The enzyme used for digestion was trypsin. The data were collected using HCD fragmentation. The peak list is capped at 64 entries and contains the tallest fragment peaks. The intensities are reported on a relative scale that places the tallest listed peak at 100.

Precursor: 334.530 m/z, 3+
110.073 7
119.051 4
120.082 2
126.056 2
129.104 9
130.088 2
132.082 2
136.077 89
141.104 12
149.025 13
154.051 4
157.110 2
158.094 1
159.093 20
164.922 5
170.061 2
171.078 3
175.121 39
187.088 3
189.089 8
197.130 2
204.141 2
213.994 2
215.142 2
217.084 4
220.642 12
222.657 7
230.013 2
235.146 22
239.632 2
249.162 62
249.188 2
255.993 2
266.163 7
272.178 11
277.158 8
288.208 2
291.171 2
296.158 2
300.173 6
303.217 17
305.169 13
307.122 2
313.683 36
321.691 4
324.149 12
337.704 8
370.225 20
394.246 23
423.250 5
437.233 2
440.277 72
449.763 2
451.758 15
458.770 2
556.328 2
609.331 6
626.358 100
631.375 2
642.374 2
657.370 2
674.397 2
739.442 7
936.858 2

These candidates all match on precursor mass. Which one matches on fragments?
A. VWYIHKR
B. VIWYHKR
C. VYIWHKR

Option: C; peptide: VYIWHKR. Matching the b and y ions to the spectrum gives 5 for A, 5 for B and 9 for C.

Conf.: firm, 99%
Interpreted peaks: 110.073 (imm. H), 136.077 (imm. Y), 157.110 (y_1-H2O), 158.094 (y_1-NH3), 159.093 (imm. W), 175.121 (y_1), 220.642 (y_3^2), 235.146 (a_2), 249.162 (int(YI-CO)), 266.163 (int(HK)), 272.178 (int(IW-CO)), 277.158 (int(YI)), 300.173 (int(IW)), 303.217 (y_2), 305.169 (y_4-NH3^2), 313.683 (y_4^2), 324.149 (int(WH)), 370.225 (y_5^2), 423.250 (y_3-NH3), 437.233 (int(IWH)), 440.277 (y_3), 451.758 (y_6^2), 609.331 (y_4-NH3), 626.358 (y_4), 739.442 (y_5)